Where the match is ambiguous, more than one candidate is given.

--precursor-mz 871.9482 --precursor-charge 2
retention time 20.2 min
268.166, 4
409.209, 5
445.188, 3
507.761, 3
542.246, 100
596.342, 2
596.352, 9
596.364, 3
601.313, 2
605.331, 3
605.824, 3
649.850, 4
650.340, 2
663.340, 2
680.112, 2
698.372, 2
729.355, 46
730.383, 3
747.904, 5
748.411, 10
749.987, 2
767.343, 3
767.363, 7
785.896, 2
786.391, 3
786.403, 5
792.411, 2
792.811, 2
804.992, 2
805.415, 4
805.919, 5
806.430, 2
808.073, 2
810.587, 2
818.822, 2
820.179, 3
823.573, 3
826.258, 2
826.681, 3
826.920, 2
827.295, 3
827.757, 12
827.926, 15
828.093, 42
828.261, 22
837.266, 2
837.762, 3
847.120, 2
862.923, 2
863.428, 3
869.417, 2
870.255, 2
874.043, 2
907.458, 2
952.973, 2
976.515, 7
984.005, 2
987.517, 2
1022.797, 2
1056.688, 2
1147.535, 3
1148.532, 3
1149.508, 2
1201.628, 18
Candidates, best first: {"ATLPGRPGPEPQPPVDD": "90%"}
Modified residues: none
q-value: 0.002
Protein: Mitochondrial proton/calcium exchanger protein (Letm1, Q9Z2I0)
Organism: Mus musculus
Neutral mass: 1741.882 Da
Fragment annotation:
b3-H2O	268.17
int PPVD	409.21
y4	445.19
y5	542.25
b6	596.35
b12²⁺	601.31
b13²⁺	649.85
b14²⁺	698.37
y14²⁺	729.36
b15²⁺	747.90
y7	767.36
y15²⁺	785.90
y15²⁺ M+1	786.39
b16²⁺	805.42
b16²⁺ M+1	805.92
prec-H2O²⁺	862.92
prec-NH3²⁺	863.43
b10	976.52
y11	1147.54
y11 M+1	1148.53
b12	1201.63

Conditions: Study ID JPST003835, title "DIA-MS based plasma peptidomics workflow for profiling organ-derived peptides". The sample comes from Mus musculus. Conditions of this sample: material: kidney; extract: endogenous peptide extract. Take into account that no protease digestion was applied to these peptides. Instrument for these spectra: timsTOF HT.